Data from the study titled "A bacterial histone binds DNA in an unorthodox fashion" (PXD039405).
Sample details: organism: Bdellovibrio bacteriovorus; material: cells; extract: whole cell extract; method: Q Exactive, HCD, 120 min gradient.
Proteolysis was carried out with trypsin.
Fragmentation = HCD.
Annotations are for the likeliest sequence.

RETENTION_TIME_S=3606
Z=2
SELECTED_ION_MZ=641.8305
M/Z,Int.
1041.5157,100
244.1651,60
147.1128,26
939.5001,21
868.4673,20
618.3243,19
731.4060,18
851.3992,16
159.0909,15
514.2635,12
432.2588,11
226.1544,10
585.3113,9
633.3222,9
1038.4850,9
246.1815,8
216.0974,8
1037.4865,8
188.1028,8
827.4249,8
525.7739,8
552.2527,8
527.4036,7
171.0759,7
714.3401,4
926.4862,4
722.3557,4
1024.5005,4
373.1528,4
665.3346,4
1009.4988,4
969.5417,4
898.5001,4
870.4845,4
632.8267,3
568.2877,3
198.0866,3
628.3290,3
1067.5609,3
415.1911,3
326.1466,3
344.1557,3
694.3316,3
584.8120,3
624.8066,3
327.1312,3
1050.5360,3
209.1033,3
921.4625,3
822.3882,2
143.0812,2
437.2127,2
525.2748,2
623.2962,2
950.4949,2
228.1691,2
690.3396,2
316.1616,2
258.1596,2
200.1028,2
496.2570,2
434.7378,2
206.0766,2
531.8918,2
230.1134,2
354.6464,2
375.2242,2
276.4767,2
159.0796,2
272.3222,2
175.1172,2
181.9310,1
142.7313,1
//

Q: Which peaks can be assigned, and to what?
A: 147.1128 y1+, 246.1815 y2+, 432.2588 y3+, 618.3243 y5+, 731.4060 y6+, 868.4673 y7+, 434.7378 y7++, 939.5001 y8+, 1067.5609 y9+, 584.8120 y10++, 216.0974 b2+, 344.1557 b3+, 415.1911 b4+, 552.2527 b5+, 665.3346 b6+, 722.3557 b7+, 851.3992 b8+, 1037.4865 b9+, 228.1691 y2-H2O+, 1050.5360 y9-NH3+, 525.2748 y9-H2O++, 525.7739 y9-NH3++, 198.0866 b2-H2O+, 326.1466 b3-H2O+, 327.1312 b3-NH3+, 188.1028 a2+, 316.1616 a3+, 632.8267 parent-H2O++, 633.3222 parent-NH3++, 200.1028 internal-QA, 209.1033 internal-AH, 230.1134 internal-TQ, 373.1528 internal-GEW, 437.2127 internal-HLGE, 159.0909 W immonium, 1038.4850 b9+ isotope

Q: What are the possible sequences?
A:
1) NTQAHLGEWVK: high

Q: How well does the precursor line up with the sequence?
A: Theoretical m/z = 641.8306, thus error = -0.1 ppm.

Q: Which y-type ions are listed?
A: y1, y2, y3, y5, y6, y7, y8, y9 and y10.

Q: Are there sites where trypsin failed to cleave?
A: It has none.

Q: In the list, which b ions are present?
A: b2, b3, b4, b5, b6, b7, b8 and b9.